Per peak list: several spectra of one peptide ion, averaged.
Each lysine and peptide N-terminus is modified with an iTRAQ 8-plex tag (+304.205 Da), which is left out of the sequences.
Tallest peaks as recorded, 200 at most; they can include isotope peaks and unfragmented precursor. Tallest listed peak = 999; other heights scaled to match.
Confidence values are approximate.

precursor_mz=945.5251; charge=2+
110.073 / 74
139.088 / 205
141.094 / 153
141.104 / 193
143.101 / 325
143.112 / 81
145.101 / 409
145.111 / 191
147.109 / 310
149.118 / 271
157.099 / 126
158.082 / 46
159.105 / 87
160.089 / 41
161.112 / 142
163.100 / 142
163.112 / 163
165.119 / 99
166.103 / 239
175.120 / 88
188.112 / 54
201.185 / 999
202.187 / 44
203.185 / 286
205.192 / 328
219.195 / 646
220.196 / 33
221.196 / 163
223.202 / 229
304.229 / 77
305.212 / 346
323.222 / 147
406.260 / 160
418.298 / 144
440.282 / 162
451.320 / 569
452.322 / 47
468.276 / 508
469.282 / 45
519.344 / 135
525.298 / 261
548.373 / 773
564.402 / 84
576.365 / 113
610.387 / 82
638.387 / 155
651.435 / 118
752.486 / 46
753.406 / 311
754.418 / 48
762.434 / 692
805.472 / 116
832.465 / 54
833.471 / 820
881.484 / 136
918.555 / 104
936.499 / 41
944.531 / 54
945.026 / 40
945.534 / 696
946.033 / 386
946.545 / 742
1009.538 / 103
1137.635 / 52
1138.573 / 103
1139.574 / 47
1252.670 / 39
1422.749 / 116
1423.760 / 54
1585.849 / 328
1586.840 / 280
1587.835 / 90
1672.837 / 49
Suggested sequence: YGIDQQETSLK
Confidence: high, 99%
Molecular formula: C69[13C]14H136N20[15N]2O27
Monoisotopic mass: 1889.0356 Da
Explained intensity: 34%
Cleavages seen: 10 of 10
Source protein: Uncharacterized oxidoreductase YhhX (yhhX, P46853)
Location: 248-258
Taxon: Escherichia coli
Residues the ladder does not order: none
Peak labels:
- whole tag, 305.212
- a1, 440.282
- y1, 451.320
- y1 isotope, 452.322
- b1, 468.276
- b1 isotope, 469.282
- b2, 525.298
- y2, 564.402
- a3, 610.387
- b3, 638.387
- y3, 651.435
- y4, 752.486
- b4, 753.406
- b4 isotope, 754.418
- b5, 881.484
- precursor^2+, 945.534
- precursor^2+ isotope, 946.033
- precursor^2+ 2nd isotope, 946.545
- b6, 1009.538
- y7, 1137.635
- b7, 1138.573
- b7 isotope, 1139.574
- y8, 1252.670
- y10, 1422.749
- y10 isotope, 1423.760

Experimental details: Organism: Escherichia coli. Spectra were acquired by HCD fragmentation.